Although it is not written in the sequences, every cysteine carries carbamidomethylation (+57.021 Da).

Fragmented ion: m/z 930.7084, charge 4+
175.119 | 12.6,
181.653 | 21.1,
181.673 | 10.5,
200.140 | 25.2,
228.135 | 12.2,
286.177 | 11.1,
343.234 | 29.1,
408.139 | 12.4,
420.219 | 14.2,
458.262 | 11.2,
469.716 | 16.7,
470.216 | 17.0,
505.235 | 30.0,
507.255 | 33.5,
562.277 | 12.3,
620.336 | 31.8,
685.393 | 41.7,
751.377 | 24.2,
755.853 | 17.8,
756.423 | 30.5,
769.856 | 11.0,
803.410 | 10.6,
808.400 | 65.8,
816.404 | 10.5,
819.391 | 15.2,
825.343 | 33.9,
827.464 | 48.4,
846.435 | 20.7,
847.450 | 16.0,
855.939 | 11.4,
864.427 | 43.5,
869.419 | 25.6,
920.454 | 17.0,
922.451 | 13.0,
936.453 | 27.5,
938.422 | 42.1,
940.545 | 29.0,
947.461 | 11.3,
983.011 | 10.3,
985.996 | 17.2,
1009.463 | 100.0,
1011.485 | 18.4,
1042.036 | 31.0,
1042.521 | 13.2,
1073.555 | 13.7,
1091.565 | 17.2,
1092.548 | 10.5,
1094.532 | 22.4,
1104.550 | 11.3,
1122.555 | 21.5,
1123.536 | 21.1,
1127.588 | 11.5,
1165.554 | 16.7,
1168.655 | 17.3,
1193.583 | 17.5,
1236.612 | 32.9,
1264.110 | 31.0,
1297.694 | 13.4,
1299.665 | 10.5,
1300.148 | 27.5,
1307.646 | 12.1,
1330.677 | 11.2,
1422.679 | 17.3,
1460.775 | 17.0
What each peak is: 175.119 = y1 +R; 420.219 = y4 +STG; 507.255 = y5 +S; 620.336 = y6 +L; 751.377 = y7 +M; 808.400 = y8 +G; 936.453 = y9 +Q; 1094.532 = y11 +SA; 1165.554 = y12 +A; 1236.612 = y13 +A; 1422.679 = y15 +SV; 864.427 = y18(2+) +PHA; 1042.036 = y21(2+) +LLE; 1091.565 = y22(2+) +V; 1264.110 = y26(2+); 1299.665 = y27(2+) +A; 825.343 = b8; 938.422 = b9 +L; 469.716 = b9(2+); 1009.463 = b10 +A; 505.235 = b10(2+); 1122.555 = b11 +L; 1193.583 = b12 +A; 1307.646 = b14 +GG; 769.856 = b16(2+) +CA; 819.391 = b17(2+) +V; 920.454 = y19-NH3(2+); 1104.550 = b11-H2O; 470.216 = b9(2+) iso1
Suggested sequence: SLHDGEADLALAGGCAVLLEPHASVAASAQGMLSSTGR (0.99)
Modified residues: only the fixed ones | Elemental formula: C155H255N47O55S2 | Monoisotopic mass: 3718.8043 Da | Error: +0.1 ppm | Bond coverage: 20 of 37 | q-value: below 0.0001 | Protein's organism: Mycobacterium tuberculosis | Order not shown by the fragments: S1-D8, C15-A16, L18-E20, P21-A23, S24-V25, S28-A29, S35-G37
Another precursor seems to contribute: NLPAGHGLNAQTGVYEDLLAAGVADPVK (3+, m/z 930.82): 228.135 = b2; 343.234 = y3; 458.262 = y4; 685.393 = y7; 756.423 = y8; 827.464 = y9; 940.545 = y10; 1073.555 = b11; 1168.655 = y12; 1460.775 = y14

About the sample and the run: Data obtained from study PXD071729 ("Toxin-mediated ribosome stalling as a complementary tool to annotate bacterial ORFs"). Taxonomy: Mycobacterium tuberculosis H37Rv. Digestion of the proteins employed trypsin. Run on Orbitrap Eclipse.